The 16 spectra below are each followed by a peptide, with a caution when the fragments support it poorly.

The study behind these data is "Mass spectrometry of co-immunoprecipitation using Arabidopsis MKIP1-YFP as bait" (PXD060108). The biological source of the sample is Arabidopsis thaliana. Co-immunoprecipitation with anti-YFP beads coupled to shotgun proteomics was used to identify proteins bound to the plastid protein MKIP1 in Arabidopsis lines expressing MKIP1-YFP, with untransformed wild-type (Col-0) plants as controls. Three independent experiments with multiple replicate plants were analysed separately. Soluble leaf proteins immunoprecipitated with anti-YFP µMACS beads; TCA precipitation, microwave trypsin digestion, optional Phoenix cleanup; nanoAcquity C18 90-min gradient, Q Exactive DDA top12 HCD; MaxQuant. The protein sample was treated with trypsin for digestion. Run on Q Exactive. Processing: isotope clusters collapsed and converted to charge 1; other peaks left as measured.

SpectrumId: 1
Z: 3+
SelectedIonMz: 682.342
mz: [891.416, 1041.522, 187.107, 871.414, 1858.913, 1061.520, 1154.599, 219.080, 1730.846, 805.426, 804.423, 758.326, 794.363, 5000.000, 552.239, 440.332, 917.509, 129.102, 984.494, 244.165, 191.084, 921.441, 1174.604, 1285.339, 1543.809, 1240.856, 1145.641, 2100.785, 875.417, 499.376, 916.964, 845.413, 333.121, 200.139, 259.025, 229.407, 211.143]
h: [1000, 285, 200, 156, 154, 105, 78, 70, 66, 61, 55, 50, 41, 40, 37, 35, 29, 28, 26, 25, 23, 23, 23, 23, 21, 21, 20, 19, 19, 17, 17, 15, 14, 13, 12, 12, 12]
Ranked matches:
#1 KAEAGGDELLGLPLESQQPA with a sodium ion in place of a proton (+21.982 Da) (unlocalised) (confidence 40%)
#2 another sequence or form (confidence 60%)
Peaks accounted for:
187.107	y2
200.139	b2
211.143	LP internal
758.326	b8
794.363	y7
871.414	b9
891.416	y8
921.441	b18-NH3(2+)
984.494	b10
1041.522	b11
1061.520	y10
1154.599	b12
1174.604	y11
1730.846	b17
1858.913	b18

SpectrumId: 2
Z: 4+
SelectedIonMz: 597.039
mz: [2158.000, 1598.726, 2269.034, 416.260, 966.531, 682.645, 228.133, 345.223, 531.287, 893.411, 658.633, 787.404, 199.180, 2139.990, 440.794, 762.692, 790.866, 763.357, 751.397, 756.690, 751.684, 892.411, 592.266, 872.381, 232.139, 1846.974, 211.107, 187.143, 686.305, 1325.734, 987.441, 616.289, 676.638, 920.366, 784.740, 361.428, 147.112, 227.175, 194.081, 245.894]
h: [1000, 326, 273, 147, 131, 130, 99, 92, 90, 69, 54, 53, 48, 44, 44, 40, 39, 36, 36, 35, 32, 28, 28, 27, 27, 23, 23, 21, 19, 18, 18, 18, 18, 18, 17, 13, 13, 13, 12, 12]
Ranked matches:
#1 VQLAETYLSQAALGDANADAIGR and a calcium ion in place of two protons (+37.947 Da), position not fixed by the fragments (confidence 40%)
#2 another sequence or form (confidence 60%)
Peaks accounted for:
211.107	b2-NH3
228.133	b2
232.139	y2
345.223	y3
416.260	y4
531.287	y5
787.404	y8
790.866	y16(2+)
987.441	y19(2+)
1598.726	b15
2139.990	y21-H2O
2158.000	y21
2269.034	y22-NH3

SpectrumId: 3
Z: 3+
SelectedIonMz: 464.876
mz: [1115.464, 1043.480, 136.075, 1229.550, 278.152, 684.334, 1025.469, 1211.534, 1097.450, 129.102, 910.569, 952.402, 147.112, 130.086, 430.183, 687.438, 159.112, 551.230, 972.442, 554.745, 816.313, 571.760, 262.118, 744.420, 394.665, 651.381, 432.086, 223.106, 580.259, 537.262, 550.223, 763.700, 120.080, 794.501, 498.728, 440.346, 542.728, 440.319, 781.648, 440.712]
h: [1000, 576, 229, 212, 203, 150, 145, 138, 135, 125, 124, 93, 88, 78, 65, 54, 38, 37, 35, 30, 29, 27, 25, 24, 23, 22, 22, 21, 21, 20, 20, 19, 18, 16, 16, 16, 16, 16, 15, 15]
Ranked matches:
#1 YSQVVSNALDMK with a calcium ion in place of two protons (+37.947 Da) (unlocalised) (confidence 40%)
#2 another sequence or form (confidence 60%)
Peaks accounted for:
129.102	y1-H2O
130.086	y1-NH3
136.075	immonium Y
147.112	y1
223.106	a2
278.152	y2
498.728	y9-H2O(2+)
571.760	y10(2+)
816.313	y7
1097.450	b10-H2O
1115.464	b10
1211.534	y11-H2O
1229.550	y11

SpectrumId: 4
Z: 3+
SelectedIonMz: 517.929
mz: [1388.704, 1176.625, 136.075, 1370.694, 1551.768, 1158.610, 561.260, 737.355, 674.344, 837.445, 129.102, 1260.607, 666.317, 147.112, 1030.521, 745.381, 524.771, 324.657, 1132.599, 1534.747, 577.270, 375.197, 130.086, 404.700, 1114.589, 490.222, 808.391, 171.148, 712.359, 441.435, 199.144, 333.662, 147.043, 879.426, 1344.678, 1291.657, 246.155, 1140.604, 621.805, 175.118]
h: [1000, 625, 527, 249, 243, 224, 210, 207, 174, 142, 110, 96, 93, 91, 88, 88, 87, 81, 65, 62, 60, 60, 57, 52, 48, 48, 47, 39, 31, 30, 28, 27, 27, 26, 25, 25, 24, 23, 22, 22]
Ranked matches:
#1 YPDPLIKPNDTIK, carrying a calcium ion in place of two protons (+37.947 Da) at an undetermined site (confidence 30%)
#2 another sequence or form (confidence 70%)
Peaks accounted for:
129.102	y1-H2O
130.086	y1-NH3
136.075	immonium Y
147.112	y1
1158.610	y10-H2O
1176.625	y10
1291.657	y11
1370.694	y12-H2O
1388.704	y12
1551.768	precursor

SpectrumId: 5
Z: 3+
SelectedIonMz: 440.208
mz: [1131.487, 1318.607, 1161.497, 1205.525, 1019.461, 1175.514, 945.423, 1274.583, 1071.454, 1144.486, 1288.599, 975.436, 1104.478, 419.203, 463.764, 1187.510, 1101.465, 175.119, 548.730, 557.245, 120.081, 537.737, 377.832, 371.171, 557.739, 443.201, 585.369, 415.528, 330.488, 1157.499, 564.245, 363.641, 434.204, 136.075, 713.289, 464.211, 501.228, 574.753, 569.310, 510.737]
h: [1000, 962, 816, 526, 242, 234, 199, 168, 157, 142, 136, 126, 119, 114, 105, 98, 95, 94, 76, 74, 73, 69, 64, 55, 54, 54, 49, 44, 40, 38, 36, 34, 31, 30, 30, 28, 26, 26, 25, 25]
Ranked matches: no peptide assigned

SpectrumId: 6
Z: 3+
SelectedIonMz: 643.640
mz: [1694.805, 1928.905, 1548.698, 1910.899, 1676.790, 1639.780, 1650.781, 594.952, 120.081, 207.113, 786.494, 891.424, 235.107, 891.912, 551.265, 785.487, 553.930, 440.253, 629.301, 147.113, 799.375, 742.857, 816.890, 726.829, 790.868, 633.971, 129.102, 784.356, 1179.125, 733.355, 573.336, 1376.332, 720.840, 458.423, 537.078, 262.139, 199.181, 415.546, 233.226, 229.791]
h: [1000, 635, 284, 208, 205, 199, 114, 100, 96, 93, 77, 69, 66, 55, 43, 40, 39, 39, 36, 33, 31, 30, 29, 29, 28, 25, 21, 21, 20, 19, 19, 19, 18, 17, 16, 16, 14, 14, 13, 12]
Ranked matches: no confident match

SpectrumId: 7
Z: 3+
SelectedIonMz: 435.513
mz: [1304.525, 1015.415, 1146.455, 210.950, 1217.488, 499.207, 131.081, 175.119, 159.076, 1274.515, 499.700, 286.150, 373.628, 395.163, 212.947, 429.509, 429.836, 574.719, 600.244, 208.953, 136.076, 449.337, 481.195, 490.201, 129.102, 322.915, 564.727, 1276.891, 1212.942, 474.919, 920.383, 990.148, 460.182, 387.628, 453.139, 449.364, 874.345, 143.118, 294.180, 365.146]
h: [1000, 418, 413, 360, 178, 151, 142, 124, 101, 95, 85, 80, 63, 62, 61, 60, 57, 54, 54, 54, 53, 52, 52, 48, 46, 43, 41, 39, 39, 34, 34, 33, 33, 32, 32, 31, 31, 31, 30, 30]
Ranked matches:
#1 SAMPEGYVQER plus a calcium ion in place of two protons (+37.947 Da), site not determined (confidence 90%)
From protein: Green fluorescent protein (GFP, P42212); Species: Aequorea victoria
Peaks accounted for:
131.081	a2
136.076	immonium Y
159.076	b2
175.119	y1
395.163	y6(2+)
429.509	precursor-H2O(3+)
429.836	precursor-NH3(3+)
453.139	y3-NH3
499.207	y8-H2O(2+)
499.700	y8-NH3(2+)
564.727	y9-H2O(2+)
600.244	y10-H2O(2+)
1015.415	y8
1146.455	y9
1217.488	y10
1304.525	precursor

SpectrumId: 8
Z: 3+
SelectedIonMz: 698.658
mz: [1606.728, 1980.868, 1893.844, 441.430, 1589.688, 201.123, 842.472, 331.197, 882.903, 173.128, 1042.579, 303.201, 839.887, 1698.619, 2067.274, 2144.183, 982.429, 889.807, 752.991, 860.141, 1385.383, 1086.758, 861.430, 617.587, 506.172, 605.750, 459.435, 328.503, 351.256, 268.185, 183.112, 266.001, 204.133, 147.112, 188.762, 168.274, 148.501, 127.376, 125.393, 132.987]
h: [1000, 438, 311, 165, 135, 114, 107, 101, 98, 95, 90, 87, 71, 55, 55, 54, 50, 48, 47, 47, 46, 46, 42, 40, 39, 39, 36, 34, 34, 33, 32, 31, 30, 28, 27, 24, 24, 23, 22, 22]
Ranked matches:
#1 LSESAPLEEEGNDGNGAVVGK with a sodium ion in place of a proton (+21.982 Da); the site is not settled (confidence 40%)
#2 another sequence or form (confidence 60%)
Peaks accounted for:
147.112	y1
173.128	a2
183.112	b2-H2O
201.123	b2
204.133	y2
303.201	y3
882.903	y18(2+)
982.429	y20-NH3(2+)
1589.688	y16-NH3
1606.728	y16
1893.844	y19
1980.868	y20

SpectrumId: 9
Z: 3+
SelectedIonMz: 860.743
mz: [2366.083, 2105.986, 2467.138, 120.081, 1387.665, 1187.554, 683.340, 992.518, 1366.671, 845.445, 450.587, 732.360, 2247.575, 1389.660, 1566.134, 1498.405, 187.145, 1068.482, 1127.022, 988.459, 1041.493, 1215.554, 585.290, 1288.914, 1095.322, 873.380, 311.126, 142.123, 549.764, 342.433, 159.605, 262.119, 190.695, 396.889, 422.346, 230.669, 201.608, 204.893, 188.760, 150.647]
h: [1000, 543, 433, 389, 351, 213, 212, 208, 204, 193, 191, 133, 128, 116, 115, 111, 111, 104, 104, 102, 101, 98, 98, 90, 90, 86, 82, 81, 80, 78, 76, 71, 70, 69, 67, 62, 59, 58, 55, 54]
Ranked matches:
#1 ITNFEFFFFPEFFLFSSTYK, carrying a sodium ion in place of a proton (+21.982 Da) at an undetermined site (confidence 40%)
#2 another sequence or form (confidence 60%)
Peaks accounted for:
120.081	immonium F
187.145	a2
262.119	NF internal
585.290	y5
683.340	y11(2+)
732.360	y6
845.445	y7
992.518	y8
1068.482	b8
1187.554	a9
1215.554	b9
2366.083	y18
2467.138	y19

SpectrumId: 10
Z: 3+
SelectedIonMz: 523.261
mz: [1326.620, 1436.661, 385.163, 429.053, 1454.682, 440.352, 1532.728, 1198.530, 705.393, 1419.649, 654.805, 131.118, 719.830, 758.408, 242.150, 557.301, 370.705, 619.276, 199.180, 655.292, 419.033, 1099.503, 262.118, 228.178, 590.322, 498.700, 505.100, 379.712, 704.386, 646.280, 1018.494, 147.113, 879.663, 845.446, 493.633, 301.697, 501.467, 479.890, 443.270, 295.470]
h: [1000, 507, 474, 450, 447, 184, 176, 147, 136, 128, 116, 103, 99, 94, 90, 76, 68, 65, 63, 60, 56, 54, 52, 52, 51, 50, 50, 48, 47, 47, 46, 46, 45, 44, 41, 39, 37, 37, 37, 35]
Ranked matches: none found

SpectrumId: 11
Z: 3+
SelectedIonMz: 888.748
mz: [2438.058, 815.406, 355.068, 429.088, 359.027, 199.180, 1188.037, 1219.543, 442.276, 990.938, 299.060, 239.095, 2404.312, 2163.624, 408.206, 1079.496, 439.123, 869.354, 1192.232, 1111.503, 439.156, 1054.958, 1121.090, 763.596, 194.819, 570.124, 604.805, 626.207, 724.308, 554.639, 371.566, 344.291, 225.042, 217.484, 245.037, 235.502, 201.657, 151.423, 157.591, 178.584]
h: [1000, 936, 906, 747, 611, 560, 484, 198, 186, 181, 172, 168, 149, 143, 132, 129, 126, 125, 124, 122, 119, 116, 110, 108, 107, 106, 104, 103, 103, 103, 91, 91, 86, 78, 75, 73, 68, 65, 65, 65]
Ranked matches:
#1 LISELEELEGENEENVPM(+15.99)EPGIR and a sodium ion in place of a proton (+21.982 Da), position not fixed by the fragments (confidence 40%)
#2 another sequence or form (confidence 60%)
Peaks accounted for:
199.180	a2
408.206	y7(2+)
442.276	y4
815.406	y7
1054.958	y18(2+)
1079.496	y19-CH4SO(2+)
1111.503	y19(2+)
1219.543	y21(2+)
2438.058	y21

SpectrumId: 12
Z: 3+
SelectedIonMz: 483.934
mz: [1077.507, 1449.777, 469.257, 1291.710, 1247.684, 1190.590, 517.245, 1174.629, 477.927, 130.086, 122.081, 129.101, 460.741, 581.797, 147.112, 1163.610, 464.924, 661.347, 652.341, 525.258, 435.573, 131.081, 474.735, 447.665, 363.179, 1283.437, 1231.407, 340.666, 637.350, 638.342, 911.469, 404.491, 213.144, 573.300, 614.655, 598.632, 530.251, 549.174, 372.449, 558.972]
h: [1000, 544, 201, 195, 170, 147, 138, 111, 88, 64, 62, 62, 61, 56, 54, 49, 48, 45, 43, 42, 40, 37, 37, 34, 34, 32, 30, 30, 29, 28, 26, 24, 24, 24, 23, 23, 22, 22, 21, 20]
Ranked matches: unidentified

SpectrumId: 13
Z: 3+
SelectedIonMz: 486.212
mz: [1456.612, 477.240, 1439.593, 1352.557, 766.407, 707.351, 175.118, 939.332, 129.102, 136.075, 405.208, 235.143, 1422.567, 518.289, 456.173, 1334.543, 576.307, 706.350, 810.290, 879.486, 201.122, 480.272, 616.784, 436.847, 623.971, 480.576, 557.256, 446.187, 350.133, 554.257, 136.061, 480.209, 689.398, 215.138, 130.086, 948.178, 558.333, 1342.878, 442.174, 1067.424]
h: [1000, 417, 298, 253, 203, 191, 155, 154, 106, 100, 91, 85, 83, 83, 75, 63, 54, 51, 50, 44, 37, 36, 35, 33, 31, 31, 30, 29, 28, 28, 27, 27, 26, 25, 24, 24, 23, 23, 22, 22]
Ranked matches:
#1 NNDVISEEITER with a calcium ion in place of two protons (+37.947 Da); the site is not settled (confidence 40%)
#2 another sequence or form (confidence 60%)
Peaks accounted for:
175.118	y1
405.208	y3
442.174	y7-H2O(2+)
480.209	precursor-H2O(3+)
518.289	y4
557.256	y9(2+)
810.290	b7
939.332	b8
1456.612	precursor

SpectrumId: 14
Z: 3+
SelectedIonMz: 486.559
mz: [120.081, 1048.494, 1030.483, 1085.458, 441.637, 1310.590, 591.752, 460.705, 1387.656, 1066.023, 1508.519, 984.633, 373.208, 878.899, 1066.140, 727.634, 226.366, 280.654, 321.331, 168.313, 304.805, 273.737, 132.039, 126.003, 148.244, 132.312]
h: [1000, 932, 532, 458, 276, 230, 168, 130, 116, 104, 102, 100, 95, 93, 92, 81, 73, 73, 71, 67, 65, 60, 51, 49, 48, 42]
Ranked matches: unknown

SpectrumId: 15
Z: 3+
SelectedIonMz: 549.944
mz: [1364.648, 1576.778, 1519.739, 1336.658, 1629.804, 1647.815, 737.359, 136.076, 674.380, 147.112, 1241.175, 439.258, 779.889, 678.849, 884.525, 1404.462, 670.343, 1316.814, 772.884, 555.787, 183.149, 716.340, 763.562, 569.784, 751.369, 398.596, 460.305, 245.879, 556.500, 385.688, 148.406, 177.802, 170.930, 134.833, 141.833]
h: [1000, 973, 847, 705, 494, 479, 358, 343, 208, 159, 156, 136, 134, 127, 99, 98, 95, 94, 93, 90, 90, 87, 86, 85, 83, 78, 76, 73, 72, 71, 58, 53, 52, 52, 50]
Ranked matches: not identified

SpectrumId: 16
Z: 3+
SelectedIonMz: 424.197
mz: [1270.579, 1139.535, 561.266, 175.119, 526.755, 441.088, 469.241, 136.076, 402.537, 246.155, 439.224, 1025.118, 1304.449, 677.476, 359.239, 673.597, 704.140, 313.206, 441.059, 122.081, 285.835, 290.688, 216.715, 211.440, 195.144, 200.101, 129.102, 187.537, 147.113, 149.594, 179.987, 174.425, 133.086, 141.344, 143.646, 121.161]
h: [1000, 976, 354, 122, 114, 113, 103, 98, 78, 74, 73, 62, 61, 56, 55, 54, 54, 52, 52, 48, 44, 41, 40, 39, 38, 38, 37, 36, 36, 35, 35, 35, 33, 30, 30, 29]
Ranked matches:
#1 MSDAQLLDIAR + a calcium ion in place of two protons (+37.947 Da) (site open) (confidence 90%)
Peaks accounted for:
175.119	y1
200.101	AQ internal
246.155	y2
359.239	y3
469.241	y8(2+)
526.755	y9(2+)
561.266	y10-H2O(2+)
1139.535	y10
1270.579	precursor